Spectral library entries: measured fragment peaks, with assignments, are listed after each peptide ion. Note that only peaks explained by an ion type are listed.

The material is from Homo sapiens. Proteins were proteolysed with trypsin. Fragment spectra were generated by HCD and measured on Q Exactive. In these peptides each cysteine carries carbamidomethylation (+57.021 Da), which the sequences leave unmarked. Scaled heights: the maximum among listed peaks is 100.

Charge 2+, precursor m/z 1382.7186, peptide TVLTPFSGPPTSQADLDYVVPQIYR
120.081,3 imm(F)
173.128,10 a_2
175.119,5 y_1
201.123,15 b_2
215.139,6 int. LT
217.134,4 int. PF-CO
226.119,2 int. PQ
245.128,3 int. PF
314.207,8 b_3
332.160,4 int. PFS
338.182,6 y_2
346.175,2 int. TPF
389.182,3 int. PFSG
397.245,2 b_4-H2O
415.255,6 b_4
451.267,3 y_3
486.234,2 int. PFSGP
511.254,2 int. PPTSQ
659.354,4 y_5-NH3
676.377,100 y_5
775.446,26 y_6
785.416,3 b_8-H2O
874.516,8 y_7
972.500,2 y_17-H2O(2+)
972.987,2 y_17-NH3(2+)
981.502,36 y_17(2+)
1037.577,20 y_8
1152.604,8 y_9
1166.591,2 y_21-H2O(2+)
1175.595,12 y_21(2+)
1265.689,10 y_10
1380.714,7 y_11
1451.755,8 y_12
1579.814,4 y_13
1666.841,5 y_14
1864.954,6 y_16
1962.002,10 y_17
2019.023,8 y_18
2106.051,3 y_19
Confidence: secure